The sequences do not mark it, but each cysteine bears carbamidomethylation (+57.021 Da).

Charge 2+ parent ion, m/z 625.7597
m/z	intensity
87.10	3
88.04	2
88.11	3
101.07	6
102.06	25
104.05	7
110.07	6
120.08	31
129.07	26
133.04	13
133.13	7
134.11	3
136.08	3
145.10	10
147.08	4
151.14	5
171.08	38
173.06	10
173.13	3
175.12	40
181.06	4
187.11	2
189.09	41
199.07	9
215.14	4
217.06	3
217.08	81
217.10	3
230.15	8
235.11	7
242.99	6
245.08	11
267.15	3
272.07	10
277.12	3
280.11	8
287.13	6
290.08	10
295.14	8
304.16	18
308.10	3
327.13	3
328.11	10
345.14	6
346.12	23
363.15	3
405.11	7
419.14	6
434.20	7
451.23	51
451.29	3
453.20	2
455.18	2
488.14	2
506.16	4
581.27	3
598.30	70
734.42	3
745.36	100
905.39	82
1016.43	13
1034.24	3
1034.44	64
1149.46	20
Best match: TDECFFFER (99%)
Molecular formula: C56H75N13O18S
Bonds covered: 8 of 8
Source protein: Fibroblast growth factor 2 (FGF2, P09038)
Species: Homo sapiens
Precursor neutral mass: 1249.505 Da
Assignments: 175.12 -> y1, 304.16 -> y2, 451.23 -> y3, 598.30 -> y4, 745.36 -> y5, 905.39 -> y6, 453.20 -> y6 2+, 1034.44 -> y7, 1149.46 -> y8, 217.08 -> b2, 346.12 -> b3, 506.16 -> b4, 287.13 -> y2-NH3, 434.20 -> y3-NH3, 581.27 -> y4-NH3, 1016.43 -> y7-H2O, 199.07 -> b2-H2O, 328.11 -> b3-H2O, 488.14 -> b4-H2O, 189.09 -> a2, 245.08 -> internal-DE, 267.15 -> internal-FF-CO, 272.07 -> internal-EC-H2O, 277.12 -> internal-FE, 280.11 -> internal-CF-CO, 290.08 -> internal-EC, 295.14 -> internal-FF, 308.10 -> internal-CF, 405.11 -> internal-DEC, 455.18 -> internal-CFF, 88.04 -> immonium D, 102.06 -> immonium E, 120.08 -> immonium F, 133.04 -> immonium C(cam)

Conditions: Sample from Homo sapiens. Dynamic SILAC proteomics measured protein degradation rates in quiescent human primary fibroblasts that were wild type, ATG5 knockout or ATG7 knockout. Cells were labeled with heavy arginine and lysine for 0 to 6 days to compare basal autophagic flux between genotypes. Sample conditions: strain: HCA2-hTert; material: primary fibroblasts; genotype: wild type; treatment: heavy SILAC labeling (13C6 Arg, 13C6 Lys); time: 4 days of labeling; medium: SILAC MEM with 15% dialyzed FBS; setting: confluent quiescent culture; fraction: 3. Fragmentation method: HCD.